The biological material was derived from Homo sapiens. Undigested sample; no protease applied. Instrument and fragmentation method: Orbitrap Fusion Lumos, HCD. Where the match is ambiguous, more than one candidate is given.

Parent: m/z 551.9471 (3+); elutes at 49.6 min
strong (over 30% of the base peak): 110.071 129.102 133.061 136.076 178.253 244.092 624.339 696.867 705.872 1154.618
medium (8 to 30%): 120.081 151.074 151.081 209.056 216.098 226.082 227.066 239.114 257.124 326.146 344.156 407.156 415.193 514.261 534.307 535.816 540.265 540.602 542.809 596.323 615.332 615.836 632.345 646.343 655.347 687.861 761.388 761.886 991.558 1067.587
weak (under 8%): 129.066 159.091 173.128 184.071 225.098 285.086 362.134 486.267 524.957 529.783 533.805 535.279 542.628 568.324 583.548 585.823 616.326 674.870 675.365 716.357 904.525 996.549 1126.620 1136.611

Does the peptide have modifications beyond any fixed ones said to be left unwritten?
No reportable modification.

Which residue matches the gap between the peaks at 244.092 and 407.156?
A gap of 163.064 fits tyrosine (Y), residue mass 163.063.

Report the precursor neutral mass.
First m/z − 1.00728, then × 3: 1652.819 Da.

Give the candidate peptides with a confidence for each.
DQYYLRVTTVASHT (prob. 99%)

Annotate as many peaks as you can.
y2 at 257.124, y2^2+ at 129.066, y3 at 344.156, y4 at 415.193, y5 at 514.261, y7 at 716.357, y9^2+ at 486.267, y10^2+ at 542.809, y11^2+ at 624.339, y12^2+ at 705.872, b2 at 244.092, b3 at 407.156, y2-18 at 239.114, y3-18 at 326.146, y10-17 at 1067.587, y10-18^2+ at 533.805, y11-18^2+ at 615.332, y12-18^2+ at 696.867, y13-17^2+ at 761.388, b2-18 at 226.082, b2-17 at 227.066, a2 at 216.098, SH internal at 225.098, YYLR internal at 596.323, imm(H) at 110.071, imm(Y) at 136.076, y11-18^2+ 13C at 615.836, y13-17^2+ 13C at 761.886

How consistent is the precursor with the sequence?
Referenced to the computed m/z of 551.9459, the error is +2.2 ppm.